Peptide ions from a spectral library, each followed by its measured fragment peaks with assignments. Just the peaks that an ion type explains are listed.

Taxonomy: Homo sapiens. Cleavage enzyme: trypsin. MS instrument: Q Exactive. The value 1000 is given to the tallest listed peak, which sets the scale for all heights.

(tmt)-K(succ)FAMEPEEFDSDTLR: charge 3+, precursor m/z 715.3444
120.080 / 414 [imm. F]
175.118 / 463 [y1]
230.169 / 1000 [cleaved tag]
288.202 / 120 [y2]
389.248 / 234 [y3]
458.280 / 646 [b1]
577.353 / 173 [a2]
591.307 / 282 [y5]
605.346 / 500 [b2]
648.390 / 217 [a3]
676.382 / 484 [b3]
779.428 / 123 [a4]
807.424 / 142 [b4]
853.404 / 147 [y7]
936.463 / 155 [b5]
1208.536 / 124 [y10]
Certainty: good, 90%

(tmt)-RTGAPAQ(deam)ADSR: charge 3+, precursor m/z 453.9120
112.087 / 117 [imm. R-NH3]
141.102 / 96 [int. AP-CO]
158.092 / 263 [y1-NH3]
169.097 / 88 [int. AP]
175.119 / 429 [y1]
193.639 / 124 [b1^2]
201.086 / 62 [int. AQ(deam)]
230.169 / 158 [cleaved tag]
245.124 / 147 [y2-NH3]
262.151 / 1000 [y2]
272.673 / 81 [b3^2]
356.718 / 176 [b5^2]
392.236 / 105 [b6^2]
448.216 / 83 [y4]
456.759 / 210 [b7^2]
470.292 / 85 [b2-NH3]
527.313 / 260 [b3-NH3]
549.791 / 132 [b9^2]
577.257 / 109 [y5]
598.350 / 333 [b4-NH3]
648.295 / 134 [y6]
745.349 / 94 [y7]
Certainty: firm, 99%

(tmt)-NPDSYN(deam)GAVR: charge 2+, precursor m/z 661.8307
112.087 / 67 [imm. R-NH3]
136.075 / 329 [imm. Y]
158.092 / 152 [y1-NH3]
175.118 / 448 [y1]
213.086 / 61 [int. PD]
230.170 / 1000 [cleaved tag]
257.160 / 123 [y2-NH3]
300.118 / 55 [int. PDS]
316.217 / 160 [a1]
344.212 / 334 [b1]
385.218 / 50 [y4-NH3]
402.245 / 738 [y4]
517.271 / 147 [y5]
556.291 / 167 [b3]
643.322 / 104 [b4]
767.366 / 151 [y7]
806.388 / 58 [b5]
921.412 / 65 [b6]
978.432 / 72 [b7]
979.444 / 74 [y9]
Certainty: firm, 99%